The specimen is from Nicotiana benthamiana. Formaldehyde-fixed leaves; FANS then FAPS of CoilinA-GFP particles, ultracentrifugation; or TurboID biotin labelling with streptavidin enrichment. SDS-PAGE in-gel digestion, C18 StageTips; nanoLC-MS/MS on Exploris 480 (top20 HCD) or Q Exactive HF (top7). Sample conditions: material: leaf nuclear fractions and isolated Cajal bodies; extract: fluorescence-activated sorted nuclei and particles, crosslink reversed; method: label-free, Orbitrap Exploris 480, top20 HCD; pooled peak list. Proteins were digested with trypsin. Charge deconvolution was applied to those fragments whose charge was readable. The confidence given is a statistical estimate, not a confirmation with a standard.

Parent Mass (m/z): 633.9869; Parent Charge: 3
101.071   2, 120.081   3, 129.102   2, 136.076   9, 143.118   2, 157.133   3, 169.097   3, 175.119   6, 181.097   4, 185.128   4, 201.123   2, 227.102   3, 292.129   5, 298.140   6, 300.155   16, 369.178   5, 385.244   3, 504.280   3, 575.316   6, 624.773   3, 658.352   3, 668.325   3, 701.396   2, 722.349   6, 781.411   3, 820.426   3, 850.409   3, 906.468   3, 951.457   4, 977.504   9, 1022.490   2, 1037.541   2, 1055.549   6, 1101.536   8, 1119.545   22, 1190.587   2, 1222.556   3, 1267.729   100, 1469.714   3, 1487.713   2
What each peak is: 1119.545: y10, 300.155: b3, 1101.536: y10-H2O, 575.316: y5, 1055.549: y10-CH4SO, 298.140: internal-PEA, 722.349: y6, 175.119: y1, 369.178: internal-PEAA, 951.457: y8, 185.128: b2, 1469.714: y14-H2O, 157.133: a2, 850.409: y7, 781.411: b8, 658.352: y6-CH4SO, 504.280: y4, 1487.713: y14, 1022.490: y9, 1190.587: y11, 101.071: imm. Q
Candidate: LADLPEAAPATQM[Oxidation]AESIR (high)
Mods: oxidation on M13 | Formula: C80H134N22O29S | Precursor mass error: -1.0 ppm | Explained intensity: 42% | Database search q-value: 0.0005 | Stretches of unproven order: L1-A2, P5-A7, E15-I17